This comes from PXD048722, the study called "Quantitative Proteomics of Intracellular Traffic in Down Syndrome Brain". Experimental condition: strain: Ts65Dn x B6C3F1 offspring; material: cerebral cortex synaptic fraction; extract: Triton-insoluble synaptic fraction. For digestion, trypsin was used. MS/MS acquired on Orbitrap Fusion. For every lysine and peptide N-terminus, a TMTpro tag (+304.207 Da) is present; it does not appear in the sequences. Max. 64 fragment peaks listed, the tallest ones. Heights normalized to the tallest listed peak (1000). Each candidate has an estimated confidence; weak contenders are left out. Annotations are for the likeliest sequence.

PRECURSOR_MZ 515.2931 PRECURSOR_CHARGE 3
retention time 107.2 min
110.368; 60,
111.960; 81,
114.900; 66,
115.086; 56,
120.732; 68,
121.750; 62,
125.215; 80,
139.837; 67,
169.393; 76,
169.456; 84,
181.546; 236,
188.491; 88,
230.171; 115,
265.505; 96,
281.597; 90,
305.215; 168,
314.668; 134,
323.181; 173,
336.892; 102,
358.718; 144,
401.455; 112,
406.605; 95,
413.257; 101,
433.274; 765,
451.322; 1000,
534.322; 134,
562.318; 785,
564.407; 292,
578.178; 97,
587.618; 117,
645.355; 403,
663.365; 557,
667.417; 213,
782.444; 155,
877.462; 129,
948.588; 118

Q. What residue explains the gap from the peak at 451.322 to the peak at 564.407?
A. The spacing comes out at 113.085. That corresponds to leucine or isoleucine (L/I), residue mass 113.084.

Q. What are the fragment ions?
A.
451.32  y1
564.41  y2
667.42  y3
782.44  y4
433.27  b1
562.32  b2
663.37  b3
877.46  b5
645.36  b3-H2O
534.32  a2
305.22  intact tag

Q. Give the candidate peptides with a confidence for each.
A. QETVDCLK
Probability: 0.99

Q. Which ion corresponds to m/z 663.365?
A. You are looking at b3 at m/z 663.365, which corresponds to the first 3 residues (QET), charge 1+.

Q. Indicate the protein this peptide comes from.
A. Calcium/calmodulin-dependent protein kinase type II subunit alpha (Camk2a, P11798), residues 284 to 291 (other genes whose proteins hold it: 1).